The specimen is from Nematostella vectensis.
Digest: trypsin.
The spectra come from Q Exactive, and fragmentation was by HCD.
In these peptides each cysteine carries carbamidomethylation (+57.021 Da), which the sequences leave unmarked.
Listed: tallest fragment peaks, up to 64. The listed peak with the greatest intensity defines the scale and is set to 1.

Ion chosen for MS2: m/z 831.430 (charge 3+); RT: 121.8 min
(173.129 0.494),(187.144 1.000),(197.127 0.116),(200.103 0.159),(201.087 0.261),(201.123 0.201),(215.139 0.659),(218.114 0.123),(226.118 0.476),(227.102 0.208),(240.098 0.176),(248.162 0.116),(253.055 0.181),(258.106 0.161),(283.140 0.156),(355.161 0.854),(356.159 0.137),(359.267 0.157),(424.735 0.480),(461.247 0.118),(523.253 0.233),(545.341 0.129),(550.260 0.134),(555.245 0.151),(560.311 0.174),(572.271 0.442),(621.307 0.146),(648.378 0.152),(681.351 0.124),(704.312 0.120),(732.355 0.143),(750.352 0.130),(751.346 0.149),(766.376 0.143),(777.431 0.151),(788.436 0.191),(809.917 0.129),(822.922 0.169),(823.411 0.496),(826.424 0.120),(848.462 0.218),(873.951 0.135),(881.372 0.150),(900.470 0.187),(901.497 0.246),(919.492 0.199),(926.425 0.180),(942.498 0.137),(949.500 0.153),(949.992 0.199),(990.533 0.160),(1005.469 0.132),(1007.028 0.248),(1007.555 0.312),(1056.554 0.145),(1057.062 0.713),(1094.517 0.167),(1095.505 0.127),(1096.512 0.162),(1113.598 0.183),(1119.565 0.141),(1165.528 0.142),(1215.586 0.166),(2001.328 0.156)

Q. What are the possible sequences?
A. HGQVLLEAAAESQEQLNEWLVK [very high]

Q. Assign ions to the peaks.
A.
359.267  y3
424.735  b8++
545.341  y4
648.378  b6
732.355  b14++
777.431  b7
788.436  y6
822.922  y14++
848.462  b8
901.497  y7
919.492  b9
990.533  b10
1119.565  b11

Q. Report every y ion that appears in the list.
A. y3, y4, y6, y7 and y14.